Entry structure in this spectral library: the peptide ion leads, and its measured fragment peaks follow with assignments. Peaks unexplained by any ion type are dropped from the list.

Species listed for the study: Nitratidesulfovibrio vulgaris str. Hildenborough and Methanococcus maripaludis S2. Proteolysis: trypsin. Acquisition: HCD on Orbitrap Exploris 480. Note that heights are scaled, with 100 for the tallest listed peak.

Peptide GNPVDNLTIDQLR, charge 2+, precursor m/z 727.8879
(155.046 4) = b2-NH3; (169.134 36) = int PV-CO; (172.072 11) = b2; (175.120 12) = y1; (197.129 16) = int PV; (228.136 3) = int NL
(241.130 5) = a3; (252.100 5) = b3-NH3; (269.126 17) = b3; (288.204 4) = y2; (312.157 23) = int PVD; (340.199 8) = a4
(351.168 7) = b4-NH3; (368.195 5) = b4; (416.263 18) = y3; (426.201 12) = int NPVD; (466.194 3) = b5-NH3; (531.291 22) = y4
(539.284 11) = int PVDNL; (580.236 6) = b6-NH3; (633.350 7) = y11-H2O++; (633.843 12) = y11-NH3++; (642.354 63) = y11++; (644.376 24) = y5
(693.319 5) = b7-NH3; (710.350 5) = b7; (719.374 4) = parent-NH3++; (745.424 76) = y6; (858.509 24) = y7; (955.531 3) = y8-NH3
(972.553 39) = y8; (1069.569 4) = y9-H2O; (1070.553 9) = y9-NH3; (1087.579 100) = y9; (1169.622 2) = y10-NH3; (1186.649 22) = y10
(1283.703 15) = y11
Confidence: firm, 99%

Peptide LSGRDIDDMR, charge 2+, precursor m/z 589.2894
(104.053 2) = M immonium; (112.087 2) = R-NH3 immonium; (158.093 3) = y1-NH3; (173.129 2) = a2; (175.120 10) = y1; (201.124 2) = b2
(289.134 3) = y2-NH3; (306.161 100) = y2; (414.249 2) = b4; (421.188 11) = y3; (436.712 1) = b8++; (512.248 1) = b5-NH3
(529.275 4) = b5; (532.743 1) = y9++; (536.212 1) = y4; (580.776 8) = parent-NH3++; (642.361 1) = b6; (649.299 4) = y5
(757.387 17) = b7; (764.327 4) = y6; (854.404 3) = b8-H2O; (855.390 2) = b8-NH3; (872.415 91) = b8; (960.427 5) = y8-NH3
(1003.451 4) = b9; (1047.457 6) = y9-NH3
Confidence: firm, 99%

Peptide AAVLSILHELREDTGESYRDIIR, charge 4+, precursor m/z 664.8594
(115.087 7) = a2; (136.076 3) = Y immonium; (143.082 13) = b2; (175.120 10) = y1; (242.151 27) = b3; (355.237 3) = b4
(401.289 4) = y3; (424.254 3) = b5-H2O; (461.761 5) = y7++; (574.974 7) = y14+++; (604.573 5) = y20++++; (604.824 7) = y20++++ M+1
(605.076 9) = y20++++ M+2; (605.317 17) = y10++; (629.339 5) = y21++++; (629.596 6) = y21++++ M+1; (701.362 21) = y17+++; (739.059 15) = y18+++
(739.389 23) = y18+++ M+1; (768.068 63) = y19+++; (768.402 100) = y19+++ M+1; (805.768 52) = y20+++; (838.793 18) = y21+++; (1051.547 4) = y8
Confidence: firm, 99%

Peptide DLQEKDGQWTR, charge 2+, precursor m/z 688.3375
(101.071 40) = Q immonium; (158.094 4) = y1-NH3; (175.119 28) = y1; (201.124 64) = a2; (229.119 35) = b2; (240.099 3) = int QE-H2O
(242.150 6) = int LQ; (258.109 19) = int QE; (259.143 3) = y2-NH3; (276.168 12) = y2; (339.167 3) = b3-H2O; (357.178 29) = b3
(445.220 3) = y3-NH3; (445.729 10) = y7++; (462.246 18) = y3; (486.220 14) = b4; (501.243 8) = y8-H2O++; (510.248 7) = y8++
(565.274 43) = y9-H2O++; (565.768 86) = y9-NH3++; (574.279 39) = y9++; (590.309 5) = y4; (614.316 4) = b5; (630.822 44) = y10++
(647.328 72) = y5; (679.328 24) = parent-H2O++; (679.825 39) = parent-NH3++; (729.344 15) = b6; (762.355 100) = y6; (890.449 71) = y7
(1001.482 9) = y8-H2O; (1019.492 89) = y8; (1129.545 5) = y9-H2O; (1130.533 12) = y9-NH3; (1147.546 29) = y9
Confidence: good, 85%
Alternatives: DIQEKDGQWTR - speculative, 15%

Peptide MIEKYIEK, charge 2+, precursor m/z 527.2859
(104.053 30) = M immonium; (129.102 20) = y1-H2O; (130.087 12) = y1-NH3; (136.076 2) = Y immonium; (147.113 21) = y1; (215.139 2) = int IE-CO
(217.137 100) = a2; (243.134 4) = int IE; (245.132 16) = b2; (249.160 3) = int YI-CO; (258.145 15) = y2-H2O; (276.156 9) = y2
(277.156 4) = int YI; (371.228 3) = y3-H2O; (374.174 4) = b3; (389.241 9) = y3; (396.220 5) = y6-H2O++; (403.199 2) = int EKY-H2O
(405.226 3) = y6++; (406.197 3) = int YIE; (421.210 7) = int EKY; (461.767 13) = y7++; (502.272 3) = b4; (518.770 2) = parent-NH3++
(534.294 12) = y4-H2O; (552.305 17) = y4; (665.332 8) = b5; (680.399 19) = y5; (778.423 5) = b6; (791.436 12) = y6-H2O
(809.442 76) = y6; (907.459 3) = b7; (922.527 24) = y7
Confidence: firm, 99%

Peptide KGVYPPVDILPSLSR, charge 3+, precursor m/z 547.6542
(136.076 34) = Y immonium; (175.120 7) = y1; (280.165 19) = y5++; (409.209 11) = int PPVD; (448.255 11) = b4; (462.267 13) = y4
(541.308 4) = y5-H2O; (545.314 8) = b5; (559.322 100) = y5; (672.413 9) = y6; (741.434 4) = b7; (856.461 44) = b8
(900.518 7) = y8; (952.523 5) = b9-NH3; (969.544 29) = b9; (1064.613 10) = b10-H2O; (1065.608 15) = b10-NH3; (1082.631 5) = b10
Confidence: firm, 99%